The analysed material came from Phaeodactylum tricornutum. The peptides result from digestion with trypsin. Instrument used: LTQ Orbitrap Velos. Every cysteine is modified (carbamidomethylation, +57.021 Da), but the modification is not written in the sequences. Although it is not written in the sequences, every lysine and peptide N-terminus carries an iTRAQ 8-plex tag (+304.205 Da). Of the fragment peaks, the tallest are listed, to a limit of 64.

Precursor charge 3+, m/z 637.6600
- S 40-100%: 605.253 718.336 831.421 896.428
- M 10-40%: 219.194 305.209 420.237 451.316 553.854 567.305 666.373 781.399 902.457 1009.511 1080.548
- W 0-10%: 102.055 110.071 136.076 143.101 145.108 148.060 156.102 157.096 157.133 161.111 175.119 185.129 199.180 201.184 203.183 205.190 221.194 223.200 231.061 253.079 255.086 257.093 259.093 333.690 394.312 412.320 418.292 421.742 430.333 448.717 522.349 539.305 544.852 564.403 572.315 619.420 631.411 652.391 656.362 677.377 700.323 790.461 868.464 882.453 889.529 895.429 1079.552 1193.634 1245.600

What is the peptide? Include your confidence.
{"DFVDDLALLGRDEE": 0.99}

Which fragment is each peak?
| m/z | ion |
|---|---|
| 148.060 | y1 |
| 605.253 | y5 |
| 718.336 | y6 |
| 831.421 | y7 |
| 902.457 | y8 |
| 1245.600 | y11 |
| 420.237 | b1 |
| 567.305 | b2 |
| 666.373 | b3 |
| 781.399 | b4 |
| 896.428 | b5 |
| 1009.511 | b6 |
| 1080.548 | b7 |
| 1193.634 | b8 |
| 882.453 | b13^2 |
| 259.093 | y2-18 |
| 700.323 | y6-18 |
| 539.305 | a2 |
| 157.133 | LA-28 internal |
| 185.129 | LA internal |
| 231.061 | DD internal |
| 102.055 | imm E |
| 305.209 | tag ion |

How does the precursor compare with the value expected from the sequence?
Theoretical m/z = 637.6598, thus error = +0.3 ppm.

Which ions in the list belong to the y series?
y1, y5, y6, y7, y8 and y11.

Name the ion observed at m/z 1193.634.
That's b8 at m/z 1193.634, in other words the first 8 residues (DFVDDLAL), charge 1+.